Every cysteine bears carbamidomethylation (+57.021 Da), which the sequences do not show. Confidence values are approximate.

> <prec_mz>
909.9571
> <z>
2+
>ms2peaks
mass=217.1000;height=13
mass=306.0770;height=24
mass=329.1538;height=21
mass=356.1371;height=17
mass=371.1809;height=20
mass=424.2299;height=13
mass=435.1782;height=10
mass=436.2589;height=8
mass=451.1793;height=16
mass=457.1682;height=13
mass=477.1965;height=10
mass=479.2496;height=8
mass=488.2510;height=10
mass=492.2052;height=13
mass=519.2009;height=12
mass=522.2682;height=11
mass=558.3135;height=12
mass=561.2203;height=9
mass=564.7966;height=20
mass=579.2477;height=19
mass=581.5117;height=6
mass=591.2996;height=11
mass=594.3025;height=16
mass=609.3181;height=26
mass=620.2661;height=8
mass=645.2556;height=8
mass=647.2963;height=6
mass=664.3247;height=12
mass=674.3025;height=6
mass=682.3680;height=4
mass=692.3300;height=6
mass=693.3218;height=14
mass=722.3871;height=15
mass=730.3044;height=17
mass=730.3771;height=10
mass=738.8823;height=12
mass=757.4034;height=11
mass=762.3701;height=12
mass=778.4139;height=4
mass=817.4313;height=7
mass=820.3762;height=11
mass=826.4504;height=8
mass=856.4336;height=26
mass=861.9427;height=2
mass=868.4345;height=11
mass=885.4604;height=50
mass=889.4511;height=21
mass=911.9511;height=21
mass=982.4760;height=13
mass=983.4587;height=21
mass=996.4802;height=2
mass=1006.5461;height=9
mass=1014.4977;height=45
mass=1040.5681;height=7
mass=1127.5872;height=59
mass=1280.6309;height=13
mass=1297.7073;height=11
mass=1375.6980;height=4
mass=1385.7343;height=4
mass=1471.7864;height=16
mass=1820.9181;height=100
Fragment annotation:
YLNP internal	488.2510
b6-18	561.2203
b6	579.2477
y5	609.3181
b7-18	674.3025
b7	692.3300
y6	722.3871
y13-18^2+	757.4034
y7-17	868.4345
y7	885.4604
y8-18	996.4802
y8	1014.4977
y9	1127.5872
y11	1297.7073
Rank 1: ADTFSGLLEYLNPNHK, high, 90%
Mods: none; Calculated monoisotopic mass: 1817.8948 Da; Precursor mass error: +2.7 ppm; Bonds covered: 7 of 15; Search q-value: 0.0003; Source protein: Sterile alpha motif domain-containing protein 9-like (Samd9l, Q69Z37); Taxon: Mus musculus; Precursor neutral mass: 1817.900 Da; Residues the ladder does not order: A1-S5, N12-K16

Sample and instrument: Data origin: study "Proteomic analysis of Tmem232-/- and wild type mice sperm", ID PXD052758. Sample origin: Mus musculus. Conditions of this sample: material: sperm from caudal epididymis; time: 8 weeks old; multiplexed genotypes: Tmem232 knockout and wild type. Peptides were produced with trypsin as the protease. MS instrument: timsTOF Pro. Processing: isotope clusters collapsed and converted to charge 1; other peaks left as measured.